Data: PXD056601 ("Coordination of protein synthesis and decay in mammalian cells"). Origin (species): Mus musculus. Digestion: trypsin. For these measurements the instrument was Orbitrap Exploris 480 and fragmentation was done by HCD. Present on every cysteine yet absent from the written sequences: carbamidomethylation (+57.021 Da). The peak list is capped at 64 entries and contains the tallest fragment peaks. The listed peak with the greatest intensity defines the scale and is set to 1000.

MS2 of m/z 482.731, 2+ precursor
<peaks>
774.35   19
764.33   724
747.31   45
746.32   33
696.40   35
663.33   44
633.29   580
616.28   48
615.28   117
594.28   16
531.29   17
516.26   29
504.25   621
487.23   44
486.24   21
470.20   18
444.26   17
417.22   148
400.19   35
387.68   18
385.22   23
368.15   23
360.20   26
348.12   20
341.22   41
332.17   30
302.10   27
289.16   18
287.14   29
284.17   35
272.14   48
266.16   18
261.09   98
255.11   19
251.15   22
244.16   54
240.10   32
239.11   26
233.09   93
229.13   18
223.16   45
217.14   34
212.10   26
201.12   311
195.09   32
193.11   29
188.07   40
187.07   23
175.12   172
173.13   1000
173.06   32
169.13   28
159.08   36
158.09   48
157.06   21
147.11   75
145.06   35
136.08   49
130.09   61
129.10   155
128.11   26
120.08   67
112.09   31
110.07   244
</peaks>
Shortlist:
  SLMESGANR 0.99
Modifications: none
Molecular formula: C37H65N13O15S
Monoisotopic mass: 963.4444 Da
Intensity explained: 72%
Bond coverage: 7 of 8
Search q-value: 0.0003
Taxon: Mus musculus
Observed mass: 963.447 Da
Stretches of unproven order: S1-L2
Fragment matches:
mz,ion
112.09,Imm-R-NH3
145.06,SG internal
158.09,y1-NH3
173.13,a2
175.12,y1
201.12,b2
233.09,ME-CO internal
261.09,ME internal
272.14,y2-NH3
289.16,y2
332.17,b3
348.12,MES internal
360.20,y3
400.19,y4-NH3
417.22,y4
486.24,y5-H2O
487.23,y5-NH3
504.25,y5
615.28,y6-H2O
633.29,y6
746.32,y7-H2O
747.31,y7-NH3
764.33,y7